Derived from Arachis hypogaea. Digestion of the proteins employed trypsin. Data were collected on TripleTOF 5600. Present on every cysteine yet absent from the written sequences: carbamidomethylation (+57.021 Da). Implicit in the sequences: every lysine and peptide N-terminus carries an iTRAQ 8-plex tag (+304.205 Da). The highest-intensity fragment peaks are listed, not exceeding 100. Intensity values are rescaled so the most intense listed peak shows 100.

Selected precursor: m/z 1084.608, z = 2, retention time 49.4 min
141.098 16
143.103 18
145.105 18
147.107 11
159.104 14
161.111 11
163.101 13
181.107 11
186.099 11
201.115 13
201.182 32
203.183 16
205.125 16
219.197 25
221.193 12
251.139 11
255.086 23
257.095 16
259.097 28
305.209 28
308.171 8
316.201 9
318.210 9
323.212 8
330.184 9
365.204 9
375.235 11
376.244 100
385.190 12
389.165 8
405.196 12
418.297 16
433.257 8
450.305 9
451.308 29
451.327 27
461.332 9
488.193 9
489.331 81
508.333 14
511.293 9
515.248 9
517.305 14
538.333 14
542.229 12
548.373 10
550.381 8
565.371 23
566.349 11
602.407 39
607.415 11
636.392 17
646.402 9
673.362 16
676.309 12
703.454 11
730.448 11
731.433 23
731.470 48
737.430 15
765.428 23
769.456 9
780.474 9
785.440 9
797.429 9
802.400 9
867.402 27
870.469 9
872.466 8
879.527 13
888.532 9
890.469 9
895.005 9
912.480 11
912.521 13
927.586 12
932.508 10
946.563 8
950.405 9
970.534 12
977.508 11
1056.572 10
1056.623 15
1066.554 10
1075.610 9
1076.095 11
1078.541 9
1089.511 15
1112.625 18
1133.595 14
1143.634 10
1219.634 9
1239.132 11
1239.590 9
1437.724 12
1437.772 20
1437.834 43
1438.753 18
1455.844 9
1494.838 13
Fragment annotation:
b1 376.244
b2 489.331
b4 731.470
b3 602.407
tag ion 305.209
y1 451.327
y5 765.428
y3 565.371
y11 1437.772
y8 1112.625
y4 636.392
b7 1056.623
y2 508.333
y6 912.521
b6 927.586
precursor-NH3++ 1076.095
b8 1143.634
a2 461.332
precursor-H2O++ 1075.610
Peptide candidates: {"ALIEPVESLFEAGGK": "almost certain"}
Modified residues: only the fixed ones; Theoretical neutral mass: 2167.2350 Da; Share of listed intensity explained: 33%; Bonds covered: 13 of 14; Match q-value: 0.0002; Observed mass: 2167.201 Da